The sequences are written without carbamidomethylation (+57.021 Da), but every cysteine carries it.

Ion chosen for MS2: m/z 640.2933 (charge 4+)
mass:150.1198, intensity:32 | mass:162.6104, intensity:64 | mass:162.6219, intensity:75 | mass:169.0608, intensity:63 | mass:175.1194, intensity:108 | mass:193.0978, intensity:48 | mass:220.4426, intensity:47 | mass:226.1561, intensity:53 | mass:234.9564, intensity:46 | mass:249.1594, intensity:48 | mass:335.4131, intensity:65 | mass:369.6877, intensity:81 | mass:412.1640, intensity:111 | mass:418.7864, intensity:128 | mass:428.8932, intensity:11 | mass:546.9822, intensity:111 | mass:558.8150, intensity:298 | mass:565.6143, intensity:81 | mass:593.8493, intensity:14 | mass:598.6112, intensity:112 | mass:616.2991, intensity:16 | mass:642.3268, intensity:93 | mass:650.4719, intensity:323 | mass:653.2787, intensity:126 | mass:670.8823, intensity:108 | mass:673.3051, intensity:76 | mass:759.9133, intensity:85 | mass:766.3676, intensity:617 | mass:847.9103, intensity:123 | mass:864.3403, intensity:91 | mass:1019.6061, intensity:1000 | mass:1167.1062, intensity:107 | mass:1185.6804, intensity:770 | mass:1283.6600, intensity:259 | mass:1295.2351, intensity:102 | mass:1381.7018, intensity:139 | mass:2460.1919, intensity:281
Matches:
- GQCVHALPCAT(+79.97)PS(+79.97)PPTARPPKR: highly likely, 90%
Mods: phosphorylation on T11 and phosphorylation on S13 | Monoisotopic mass: 2557.1485 Da | Precursor error: -1.7 ppm | Share of listed intensity explained: 55% | Backbone bonds with an ion: 6 of 21 | Neutral mass: 2557.144 Da | Residues whose order the peaks leave open: G1-A6, P8-T11, P12-S13, P14-R18, P19-K21
Peak assignments: 175.1194 y1 | 249.1594 y4 2+ | 1019.6061 y9 | 1283.6600 y11 | 642.3268 y11 2+ | 653.2787 b6 | 766.3676 b7 | 1185.6804 y11-H3PO4 | 847.9103 y15-H3PO4 2+ | 169.0608 b2-NH3 | 226.1561 internal-PK

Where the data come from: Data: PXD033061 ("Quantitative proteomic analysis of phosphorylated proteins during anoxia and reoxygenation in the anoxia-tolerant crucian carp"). This one is from Carassius carassius. Recorded for this sample: material: brain; extract: phosphopeptides (TiO2 enrichment). Protein cleavage by trypsin. Source instrument: Q Exactive.